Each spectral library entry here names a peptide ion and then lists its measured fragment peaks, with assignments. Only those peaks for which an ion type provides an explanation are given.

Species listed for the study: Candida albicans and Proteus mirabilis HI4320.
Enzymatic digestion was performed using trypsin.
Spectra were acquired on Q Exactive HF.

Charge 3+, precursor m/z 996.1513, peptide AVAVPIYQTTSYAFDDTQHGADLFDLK
• (120.081 17%) [F immonium]
• (129.102 10%) [y1-H2O]
• (130.086 7%) [y1-NH3]
• (136.076 37%) [Y immonium]
• (143.118 62%) [a2]
• (147.113 13%) [y1]
• (169.133 5%) [internal VP-CO]
• (171.113 93%) [b2]
• (183.149 44%) [internal PI-CO]
• (197.128 16%) [internal VP]
• (211.144 33%) [internal PI]
• (212.103 5%) [internal QT-H2O]
• (230.114 5%) [internal QT]
• (235.108 5%) [internal YA]
• (242.150 100%) [b3]
• (260.196 17%) [y2]
• (268.166 7%) [internal AVP]
• (292.131 16%) [internal YQ]
• (313.225 11%) [a4]
• (341.220 5%) [b4]
• (374.207 13%) [internal PIY]
• (375.222 8%) [y3]
• (502.268 11%) [internal PIYQ]
• (522.300 4%) [y4]
• (635.378 7%) [y5]
• (750.393 5%) [y6]
• (878.466 16%) [y8]
• (1015.527 6%) [y9]
• (1474.652 4%) [y13]
• (1621.751 5%) [y14]
Estimated confidence: 0.99

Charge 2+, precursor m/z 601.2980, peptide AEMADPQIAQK
• (129.102 42%) [y1-H2O]
• (130.087 18%) [y1-NH3]
• (147.113 28%) [y1]
• (173.092 100%) [a2]
• (201.087 93%) [b2]
• (257.161 12%) [y2-H2O]
• (258.144 19%) [y2-NH3]
• (275.171 12%) [y2]
• (318.112 19%) [internal MAD]
• (332.128 15%) [b3]
• (339.203 29%) [internal PQI]
• (341.146 11%) [internal DPQ]
• (346.209 32%) [y3]
• (410.241 18%) [internal PQIA]
• (412.185 8%) [internal ADPQ]
• (454.230 8%) [internal DPQI]
• (459.292 25%) [y4]
• (538.301 9%) [internal PQIAQ]
• (684.404 86%) [y6]
• (799.432 15%) [y7]
• (870.471 15%) [y8]
• (1001.504 7%) [y9]
Estimated confidence: 0.99

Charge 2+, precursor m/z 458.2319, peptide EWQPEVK
• (129.102 49%) [y1-H2O]
• (130.086 34%) [y1-NH3]
• (147.113 49%) [y1]
• (159.092 28%) [W immonium]
• (228.170 15%) [y2-H2O]
• (246.181 100%) [y2]
• (288.134 23%) [a2]
• (298.118 53%) [b2-H2O]
• (326.170 33%) [internal PEV]
• (357.211 29%) [y3-H2O]
• (375.222 10%) [y3]
• (472.276 84%) [y4]
• (582.327 25%) [y5-H2O]
• (583.311 43%) [y5-NH3]
Estimated confidence: 0.98

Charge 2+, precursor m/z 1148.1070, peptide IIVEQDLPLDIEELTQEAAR
• (175.119 12%) [y1]
• (183.149 4%) [internal LP-CO]
• (185.164 5%) [internal IV-CO]
• (199.180 39%) [a2]
• (201.123 11%) [internal VE-CO]
• (211.143 3%) [internal LP]
• (213.160 6%) [internal IV]
• (227.175 66%) [b2]
• (229.118 27%) [internal VE]
• (240.098 13%) [internal EQ-H2O]
• (243.134 3%) [internal IE]
• (244.093 21%) [internal QD]
• (246.153 4%) [y2]
• (258.108 7%) [internal EQ]
• (317.192 12%) [y3]
• (326.172 13%) [internal DLP]
• (326.243 19%) [b3]
• (342.202 16%) [internal IVE]
• (355.123 23%) [internal EQD-H2O]
• (357.177 23%) [internal VEQ]
• (373.135 18%) [internal EQD]
• (427.290 4%) [a4]
• (446.236 7%) [y4]
• (455.286 13%) [b4]
• (470.262 7%) [internal IVEQ]
• (472.202 26%) [internal VEQD]
• (486.221 6%) [internal EQDL]
• (574.295 8%) [y5]
• (583.340 3%) [b5]
• (675.342 14%) [y6]
• (680.357 4%) [b6-H2O]
• (697.344 5%) [internal PLDIEE]
• (698.371 18%) [b6]
• (788.425 14%) [y7]
• (917.468 14%) [y8]
• (1046.509 15%) [y9]
• (1159.592 27%) [y10]
• (1274.626 12%) [y11]
• (1387.714 6%) [y12]
• (1484.758 100%) [y13]
• (1597.838 14%) [y14]
• (1712.862 11%) [y15]
• (1823.881 3%) [y16-NH3]
• (1840.929 3%) [y16]
Estimated confidence: 0.99